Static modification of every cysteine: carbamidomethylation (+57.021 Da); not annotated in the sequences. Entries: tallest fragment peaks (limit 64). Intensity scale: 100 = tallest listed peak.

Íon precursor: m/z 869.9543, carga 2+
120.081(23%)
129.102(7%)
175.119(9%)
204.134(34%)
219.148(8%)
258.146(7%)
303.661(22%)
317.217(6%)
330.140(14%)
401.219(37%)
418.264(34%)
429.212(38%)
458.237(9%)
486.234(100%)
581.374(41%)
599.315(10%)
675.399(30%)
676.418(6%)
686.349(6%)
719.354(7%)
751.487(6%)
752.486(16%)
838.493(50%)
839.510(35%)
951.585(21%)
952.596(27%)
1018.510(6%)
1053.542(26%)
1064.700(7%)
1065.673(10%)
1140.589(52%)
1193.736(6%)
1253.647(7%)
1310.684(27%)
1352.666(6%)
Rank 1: (-17.03)-QAFVGLSSQYGTVTLGK
Est. probability: 0.99
Molecular formula: C79H123N19O25
Monoisotopic mass: 1737.8938 Da
Bond coverage: 9 of 16
Neutral mass: 1737.894 Da
Order not shown by the fragments: Q1-F3, S8-Y10, G11-V13, G16-K17
Labelled peaks: y2 +GK at 204.134 | y3 +L at 317.217 | y4 +T at 418.264 | y7 +GTV at 675.399 | y10 +SQY at 1053.542 | y11 +S at 1140.589 | y13 +GL at 1310.684 | b3 +(-17.03)-QAF at 330.140 | b4 +V at 429.212 | b5 +G at 486.234 | b6 +L at 599.315 | b7 +S at 686.349 | y1-H2O at 129.102 | a4 at 401.219 | a5 at 458.237 | GLS internal at 258.146 | F immonium at 120.081

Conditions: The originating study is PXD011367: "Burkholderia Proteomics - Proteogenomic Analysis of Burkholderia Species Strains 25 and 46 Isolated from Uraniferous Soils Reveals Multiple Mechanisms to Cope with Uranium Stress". The material is from Burkholderia sp. H5.7(2011). Two Burkholderia strains isolated from uranium-contaminated soil were grown in microcosms with or without uranyl nitrate to study how they cope with uranium stress. Cell proteomes from treated and untreated cultures at day 1, the time of maximum uranium depletion, were compared by label-free shotgun proteomics alongside genome sequencing. Conditions of this sample: strain: SRS-46; genome: SAMN08567954; material: cells; treatment: untreated (no uranium); dose: 0 µM uranium; time: 1 day; medium: 4 M medium with 0.04% yeast extract. The enzyme used for digestion was trypsin. Mass spectrometer used: Q Exactive.